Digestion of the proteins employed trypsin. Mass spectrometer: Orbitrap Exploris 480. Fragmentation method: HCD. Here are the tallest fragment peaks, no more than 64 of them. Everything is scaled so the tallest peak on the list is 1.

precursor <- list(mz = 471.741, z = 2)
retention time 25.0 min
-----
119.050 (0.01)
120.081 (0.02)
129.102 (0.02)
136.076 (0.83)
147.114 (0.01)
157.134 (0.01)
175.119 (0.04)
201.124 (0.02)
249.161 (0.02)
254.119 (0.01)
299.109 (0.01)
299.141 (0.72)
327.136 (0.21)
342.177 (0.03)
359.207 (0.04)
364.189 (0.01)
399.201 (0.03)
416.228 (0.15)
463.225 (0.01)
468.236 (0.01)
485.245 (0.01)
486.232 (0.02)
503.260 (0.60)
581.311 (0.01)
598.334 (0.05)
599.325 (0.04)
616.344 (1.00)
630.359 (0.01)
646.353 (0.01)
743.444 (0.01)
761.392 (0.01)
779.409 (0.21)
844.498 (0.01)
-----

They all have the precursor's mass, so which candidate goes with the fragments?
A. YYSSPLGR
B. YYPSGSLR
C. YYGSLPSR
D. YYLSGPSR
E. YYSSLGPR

The peptide is YYLSGPSR (D).

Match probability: 99%
Assignments: y6+ at 616.344, Imm-Y at 136.076, a2+ at 299.141, y5+ at 503.260, b2+ at 327.136, y7+ at 779.409, y4+ at 416.228, y6-H2O+ at 598.334, y3+ at 359.207, y1+ at 175.119, y4-NH3+ at 399.201, y3-NH3+ at 342.177, y5-NH3+ at 486.232, internal-LS at 201.124, y7-H2O+ at 761.392, y5-H2O+ at 485.245, precursor-NH3++ at 463.225, internal-YLS at 364.189